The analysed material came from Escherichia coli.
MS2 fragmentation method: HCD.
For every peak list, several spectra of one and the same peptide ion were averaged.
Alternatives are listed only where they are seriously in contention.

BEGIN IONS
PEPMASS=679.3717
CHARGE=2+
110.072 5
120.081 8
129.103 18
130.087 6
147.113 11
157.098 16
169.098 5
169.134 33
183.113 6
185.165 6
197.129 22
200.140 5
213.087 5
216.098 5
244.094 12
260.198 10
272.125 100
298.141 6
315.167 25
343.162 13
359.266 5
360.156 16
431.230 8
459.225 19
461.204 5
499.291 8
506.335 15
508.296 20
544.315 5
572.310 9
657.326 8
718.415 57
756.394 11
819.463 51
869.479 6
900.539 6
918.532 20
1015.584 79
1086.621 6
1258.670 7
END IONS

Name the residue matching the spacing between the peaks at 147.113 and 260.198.
Difference 113.085, in line with leucine or isoleucine (L/I) (residue mass 113.084).

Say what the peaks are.
imm F at 120.081; a2+ at 129.103; y1-NH3+ at 130.087; y1+ at 147.113; b2+ at 157.098; internal-AP at 169.098; internal-PV-CO at 169.134; internal-PV at 197.129; internal-PD at 213.087; internal-GDA at 244.094; y2+ at 260.198; b3+ at 272.125; a4+ at 315.167; b4+ at 343.162; y3+ at 359.266; internal-PDF at 360.156; internal-PDFV at 459.225; internal-TPDF at 461.204; y9-H2O++ at 499.291; y4+ at 506.335; y9++ at 508.296; internal-PDFVL at 572.310; internal-PVTPDF at 657.326; y6+ at 718.415; y7+ at 819.463; y8+ at 918.532; y9+ at 1015.584; y10+ at 1086.621; y12+ at 1258.670

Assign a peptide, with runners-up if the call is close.
VGDAPVTPDFVLK 0.99

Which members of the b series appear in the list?
b2, b3 and b4.

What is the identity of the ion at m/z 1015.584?
m/z 1015.584 = y9+; the last 9 residues (PVTPDFVLK), charge 1+.

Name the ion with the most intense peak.
m/z 272.125 is labelled b3+, which refers to the first 3 residues (VGD), charge 1+.